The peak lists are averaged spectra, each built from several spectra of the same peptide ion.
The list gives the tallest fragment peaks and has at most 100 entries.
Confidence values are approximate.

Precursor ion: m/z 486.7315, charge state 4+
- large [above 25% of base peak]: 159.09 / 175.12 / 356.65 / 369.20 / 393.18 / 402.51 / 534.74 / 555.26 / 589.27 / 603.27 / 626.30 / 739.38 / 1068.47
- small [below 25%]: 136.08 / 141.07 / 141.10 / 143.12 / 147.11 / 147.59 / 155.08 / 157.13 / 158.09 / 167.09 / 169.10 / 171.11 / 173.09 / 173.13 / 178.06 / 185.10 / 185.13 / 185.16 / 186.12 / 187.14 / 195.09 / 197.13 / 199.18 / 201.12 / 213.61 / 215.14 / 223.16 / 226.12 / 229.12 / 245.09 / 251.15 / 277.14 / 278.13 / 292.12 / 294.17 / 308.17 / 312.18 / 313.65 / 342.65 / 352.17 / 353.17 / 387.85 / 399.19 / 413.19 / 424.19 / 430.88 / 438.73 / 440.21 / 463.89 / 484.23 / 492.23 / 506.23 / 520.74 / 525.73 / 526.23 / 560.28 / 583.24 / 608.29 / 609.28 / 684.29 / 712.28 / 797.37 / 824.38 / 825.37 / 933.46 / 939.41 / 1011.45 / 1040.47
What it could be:
1. HRC(+57.02)EEIWGHLAADGHR (99%)
Monoisotopic mass: 1942.8969 Da
Bonds covered: 13 of 15
Protein match: ATP-dependent RNA helicase RhlB (rhlB, P0A8J8)
Peak labels: 175.12 -> y1+ | 312.18 -> y2+ | 369.20 -> y3+ | 185.10 -> y3++ | 484.23 -> y4+ | 555.26 -> y5+ | 626.30 -> y6+ | 313.65 -> y6++ | 739.38 -> y7+ | 438.73 -> y8++ | 933.46 -> y9+ | 560.28 -> y10++ | 294.17 -> b2+ | 147.59 -> b2++ | 583.24 -> b4+ | 292.12 -> b4++ | 195.09 -> b4+++ | 712.28 -> b5+ | 356.65 -> b5++ | 825.37 -> b6+ | 413.19 -> b6++ | 1011.45 -> b7+ | 506.23 -> b7++ | 1068.47 -> b8+ | 534.74 -> b8++ | 603.27 -> b9++ | 402.51 -> b9+++ | 440.21 -> b10+++ | 463.89 -> b11+++ | 158.09 -> y1-NH3+ | 352.17 -> y3-NH3+ | 608.29 -> y6-H2O+ | 609.28 -> y6-NH3+ | 277.14 -> b2-NH3+ | 525.73 -> b8-H2O++ | 684.29 -> a5+ | 797.37 -> a6+ | 1040.47 -> a8+ | 157.13 -> internal-LA-CO | 185.13 -> internal-LA | 223.16 -> internal-HL-CO | 251.15 -> internal-HL | 308.17 -> internal-GHL | 159.09 -> Imm-W | 526.23 -> b8-H2O++ iso1

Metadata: Sample organism: Escherichia coli. Fragmentation type: HCD.